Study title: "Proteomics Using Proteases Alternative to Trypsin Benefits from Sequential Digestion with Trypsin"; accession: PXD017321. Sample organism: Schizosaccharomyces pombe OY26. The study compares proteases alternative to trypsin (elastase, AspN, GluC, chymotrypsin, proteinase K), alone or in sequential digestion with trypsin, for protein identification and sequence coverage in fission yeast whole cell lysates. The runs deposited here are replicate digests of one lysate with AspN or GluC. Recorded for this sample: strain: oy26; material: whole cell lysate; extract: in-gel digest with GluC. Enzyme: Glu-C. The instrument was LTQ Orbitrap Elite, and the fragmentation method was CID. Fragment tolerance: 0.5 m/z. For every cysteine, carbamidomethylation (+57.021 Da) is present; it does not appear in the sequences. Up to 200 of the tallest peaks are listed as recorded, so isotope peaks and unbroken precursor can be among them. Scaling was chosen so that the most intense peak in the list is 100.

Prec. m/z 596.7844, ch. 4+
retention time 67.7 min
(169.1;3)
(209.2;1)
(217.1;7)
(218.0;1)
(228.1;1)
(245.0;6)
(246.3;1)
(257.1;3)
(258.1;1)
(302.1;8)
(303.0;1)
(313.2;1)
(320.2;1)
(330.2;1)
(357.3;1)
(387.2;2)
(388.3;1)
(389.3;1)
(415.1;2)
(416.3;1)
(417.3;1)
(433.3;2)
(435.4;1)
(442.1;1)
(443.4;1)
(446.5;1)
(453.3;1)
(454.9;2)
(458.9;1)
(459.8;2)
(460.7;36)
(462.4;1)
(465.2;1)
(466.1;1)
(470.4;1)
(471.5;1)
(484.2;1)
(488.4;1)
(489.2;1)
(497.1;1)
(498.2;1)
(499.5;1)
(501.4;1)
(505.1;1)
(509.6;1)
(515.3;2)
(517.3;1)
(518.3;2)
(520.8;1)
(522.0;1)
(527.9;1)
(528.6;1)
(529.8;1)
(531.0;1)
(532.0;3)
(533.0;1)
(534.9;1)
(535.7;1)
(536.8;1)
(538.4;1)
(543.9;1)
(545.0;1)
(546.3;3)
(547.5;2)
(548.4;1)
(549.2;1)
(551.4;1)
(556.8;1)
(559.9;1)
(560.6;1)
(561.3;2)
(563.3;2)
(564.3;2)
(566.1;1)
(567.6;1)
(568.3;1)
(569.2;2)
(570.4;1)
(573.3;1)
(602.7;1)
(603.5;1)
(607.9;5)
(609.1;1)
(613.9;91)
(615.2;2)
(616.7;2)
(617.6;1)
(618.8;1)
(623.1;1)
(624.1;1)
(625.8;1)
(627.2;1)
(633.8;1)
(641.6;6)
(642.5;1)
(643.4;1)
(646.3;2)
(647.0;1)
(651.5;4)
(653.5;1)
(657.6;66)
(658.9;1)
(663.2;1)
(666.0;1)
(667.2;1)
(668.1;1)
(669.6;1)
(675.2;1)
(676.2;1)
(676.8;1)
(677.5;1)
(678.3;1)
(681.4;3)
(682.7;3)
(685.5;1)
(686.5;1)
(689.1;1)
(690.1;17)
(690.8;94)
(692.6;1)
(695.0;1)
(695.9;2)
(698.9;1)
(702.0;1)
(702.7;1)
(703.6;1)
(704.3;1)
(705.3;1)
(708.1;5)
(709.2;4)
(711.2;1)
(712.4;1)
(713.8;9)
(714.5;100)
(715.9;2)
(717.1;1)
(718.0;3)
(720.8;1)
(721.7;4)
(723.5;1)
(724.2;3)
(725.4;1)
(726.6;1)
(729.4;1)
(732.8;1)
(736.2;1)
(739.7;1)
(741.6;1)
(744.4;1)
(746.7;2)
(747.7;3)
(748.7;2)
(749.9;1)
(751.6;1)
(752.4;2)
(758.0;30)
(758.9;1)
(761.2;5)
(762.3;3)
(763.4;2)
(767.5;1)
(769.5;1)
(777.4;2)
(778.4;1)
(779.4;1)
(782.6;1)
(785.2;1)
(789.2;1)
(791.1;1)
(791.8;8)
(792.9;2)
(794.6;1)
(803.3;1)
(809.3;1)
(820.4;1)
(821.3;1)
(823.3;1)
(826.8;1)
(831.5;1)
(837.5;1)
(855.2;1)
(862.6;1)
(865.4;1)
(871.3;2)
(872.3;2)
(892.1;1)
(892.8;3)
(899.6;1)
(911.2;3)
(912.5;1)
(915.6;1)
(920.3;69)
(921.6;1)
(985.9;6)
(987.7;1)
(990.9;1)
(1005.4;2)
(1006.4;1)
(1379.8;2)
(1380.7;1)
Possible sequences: {"IMGIMPCSDPPRHDTARTISE": "99%"}
Modifications: only the fixed ones | Chemical formula: C98H162N30O33S3 | Monoisotopic mass: 2383.1083 Da | Error: +0.1 ppm | Bonds covered: 9 of 20 | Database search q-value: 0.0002 | From protein: Plasma membrane ATPase 1 (pma1, P09627) | Measured neutral mass: 2383.108 Da
Fragment assignments:
b2: 245.0
b3: 302.1
a4: 387.2
b4: 415.1
b4 13C: 416.3
y12(3+): 460.7
y9(2+): 515.3
b5: 546.3
y16(3+): 613.9
y17(3+): 657.6
y12-18(2+): 681.4
y12(2+): 690.8
y19(3+): 714.5
y20(3+): 758.0
y7: 777.4
y7 13C: 778.4
y15(2+): 871.3
b8-18: 872.3
y16(2+): 920.3
b9: 1005.4
b9 13C: 1006.4